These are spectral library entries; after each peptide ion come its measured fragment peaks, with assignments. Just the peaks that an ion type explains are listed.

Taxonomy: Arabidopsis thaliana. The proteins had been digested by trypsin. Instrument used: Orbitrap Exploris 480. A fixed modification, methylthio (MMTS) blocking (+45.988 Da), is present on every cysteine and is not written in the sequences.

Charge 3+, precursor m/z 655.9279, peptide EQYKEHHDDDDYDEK
(102.05,51) [a1]
(110.07,86) [imm. H]
(130.09,33) [y1-NH3]
(136.08,100) [imm. Y]
(231.06,7) [int(DD)]
(249.10,6) [int(EH-H2O)]
(253.09,10) [int(HD)]
(267.11,11) [int(EH)]
(276.16,53) [y2]
(292.17,14) [int(YK)]
(391.18,15) [y3]
(394.12,7) [int(DDY)]
(554.25,22) [y4]
(697.77,19) [b11-H2O^2+]
(698.26,33) [b11-NH3^2+]
(797.36,21) [b6-H2O]
(1014.35,38) [y8]
(1151.42,30) [y9]
(1271.45,12) [y10-NH3]
(1545.60,24) [y12]
(1672.61,36) [b13-H2O]
(1691.62,13) [y13-NH3]
(1708.68,24) [y13]
Est. probability: 99%

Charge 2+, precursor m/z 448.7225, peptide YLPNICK
(136.08,100) [imm. Y]
(200.14,2) [int(NI-CO)]
(212.10,39) [int(PN)]
(228.13,2) [int(NI)]
(249.16,55) [a2]
(277.15,5) [b2]
(296.11,11) [y2]
(325.19,20) [int(LPN)]
(409.19,10) [y3]
(474.18,4) [int(PNIC)]
(506.21,2) [y4-NH3]
(523.24,9) [y4]
(603.26,2) [y5-NH3]
(620.29,64) [y5]
(733.38,2) [y6]
Est. probability: 99%

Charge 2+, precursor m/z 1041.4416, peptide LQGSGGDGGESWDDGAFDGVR
(145.06,4) [int(GS)]
(159.09,8) [imm. W]
(225.13,19) [b2-NH3]
(242.15,43) [b2]
(259.10,5) [int(GSGG)]
(273.12,4) [int(QGS)]
(299.17,11) [b3]
(331.21,100) [y3]
(446.24,18) [y4]
(593.30,30) [y5]
(615.27,8) [b7]
(664.35,12) [y6]
(721.36,98) [y7]
(836.39,55) [y8]
(951.41,76) [y9]
(1137.50,50) [y10]
(1224.53,95) [y11]
(1410.61,25) [y13]
(1467.62,60) [y14]
(1639.66,18) [y16]
(1696.69,24) [y17]
(1840.74,30) [y19]
(1950.78,18) [y20-H2O]
Est. probability: 99%